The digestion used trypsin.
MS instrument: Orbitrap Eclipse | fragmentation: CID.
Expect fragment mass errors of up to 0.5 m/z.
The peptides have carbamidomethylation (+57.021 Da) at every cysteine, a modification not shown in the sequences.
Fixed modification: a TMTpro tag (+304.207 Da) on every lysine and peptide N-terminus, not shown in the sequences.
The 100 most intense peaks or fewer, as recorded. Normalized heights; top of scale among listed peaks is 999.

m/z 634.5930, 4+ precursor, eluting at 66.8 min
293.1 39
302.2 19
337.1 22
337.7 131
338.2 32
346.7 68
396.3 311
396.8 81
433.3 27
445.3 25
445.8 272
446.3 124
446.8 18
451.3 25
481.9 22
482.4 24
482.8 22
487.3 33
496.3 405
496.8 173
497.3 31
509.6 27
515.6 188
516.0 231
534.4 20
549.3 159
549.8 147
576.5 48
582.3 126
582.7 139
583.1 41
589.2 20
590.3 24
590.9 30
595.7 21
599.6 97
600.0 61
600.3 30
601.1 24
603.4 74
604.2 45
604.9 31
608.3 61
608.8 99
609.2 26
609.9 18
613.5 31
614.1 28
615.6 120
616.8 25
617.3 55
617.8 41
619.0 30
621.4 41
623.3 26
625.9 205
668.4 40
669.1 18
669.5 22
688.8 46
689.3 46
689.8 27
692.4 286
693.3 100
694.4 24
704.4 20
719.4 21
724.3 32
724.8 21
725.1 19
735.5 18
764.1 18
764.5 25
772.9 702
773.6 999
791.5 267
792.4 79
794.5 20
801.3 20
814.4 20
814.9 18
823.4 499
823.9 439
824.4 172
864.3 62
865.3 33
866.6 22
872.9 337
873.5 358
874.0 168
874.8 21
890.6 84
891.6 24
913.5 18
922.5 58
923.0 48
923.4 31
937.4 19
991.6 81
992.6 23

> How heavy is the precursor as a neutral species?
The value is 2534.343 Da, the product of (m/z − 1.00728) and 4.

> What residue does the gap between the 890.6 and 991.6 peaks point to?
The peaks are 101.0 apart, matching threonine (T) with residue mass 101.0.

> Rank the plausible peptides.
- AGTSAVVTPAGELDHHTADLLR | firm

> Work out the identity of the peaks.
772.9  y14++
515.6  y14+++
823.4  y15++
549.3  y15+++
872.9  y16++
582.3  y16+++
615.6  y17+++
433.3  b2
534.4  b3
621.4  b4
692.4  b5
791.5  b6
396.3  b6++
890.6  b7
445.8  b7++
991.6  b8
496.3  b8++
608.8  b11++
693.3  b5 13C
792.4  b6 13C
891.6  b7 13C
992.6  b8 13C

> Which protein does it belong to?
Anti-sigma factor antagonist (KY5_3233c, A0A291Q964), residues 21 to 42.

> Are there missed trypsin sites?
None present.

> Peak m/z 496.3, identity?
At m/z 496.3 the ion is b8++, which denotes the first 8 residues (AGTSAVVT), charge 2+.